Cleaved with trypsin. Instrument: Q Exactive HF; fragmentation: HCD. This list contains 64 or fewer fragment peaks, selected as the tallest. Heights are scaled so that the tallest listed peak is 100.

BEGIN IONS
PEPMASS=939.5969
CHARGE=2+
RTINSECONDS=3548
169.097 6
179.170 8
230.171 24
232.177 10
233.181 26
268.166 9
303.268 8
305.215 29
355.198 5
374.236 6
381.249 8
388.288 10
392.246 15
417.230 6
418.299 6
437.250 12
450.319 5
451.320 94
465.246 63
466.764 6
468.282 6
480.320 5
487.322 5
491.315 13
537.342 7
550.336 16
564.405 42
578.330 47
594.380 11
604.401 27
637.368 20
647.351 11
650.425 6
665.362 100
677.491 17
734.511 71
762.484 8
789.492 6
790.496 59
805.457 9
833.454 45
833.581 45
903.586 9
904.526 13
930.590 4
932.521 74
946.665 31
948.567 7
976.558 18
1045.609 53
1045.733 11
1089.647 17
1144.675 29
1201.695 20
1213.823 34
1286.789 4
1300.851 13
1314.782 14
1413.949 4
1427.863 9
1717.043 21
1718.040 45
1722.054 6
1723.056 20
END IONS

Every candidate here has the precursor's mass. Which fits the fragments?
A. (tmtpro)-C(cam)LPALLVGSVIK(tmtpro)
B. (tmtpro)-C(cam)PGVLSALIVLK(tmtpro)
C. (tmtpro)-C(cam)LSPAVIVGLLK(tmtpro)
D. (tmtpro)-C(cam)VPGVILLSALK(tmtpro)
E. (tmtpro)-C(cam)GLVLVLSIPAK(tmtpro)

C, that is, (tmtpro)-C(cam)LSPAVIVGLLK(tmtpro). Looking at matched b and y ions, we get 8 for A, 6 for B, 20 for C, 6 for D and 4 for E.

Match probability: 0.99
Explained peaks:
169.097: internal PA
268.166: internal PAV
305.215: intact tag
355.198: internal SPAV
381.249: internal PAVI
437.250: a1
451.320: y1
465.246: b1
480.320: internal PAVIV
537.342: internal PAVIVG
550.336: a2
564.405: y2
578.330: b2
637.368: a3
647.351: b3-H2O
665.362: b3
677.491: y3
734.511: y4
805.457: a5
833.454: b5
833.581: y5
904.526: a6
930.590: prec-H2O++
932.521: b6
946.665: y6
1045.609: b7
1045.733: y7
1144.675: b8
1201.695: b9
1213.823: y9
1286.789: a10
1300.851: y10
1314.782: b10
1413.949: y11
1427.863: b11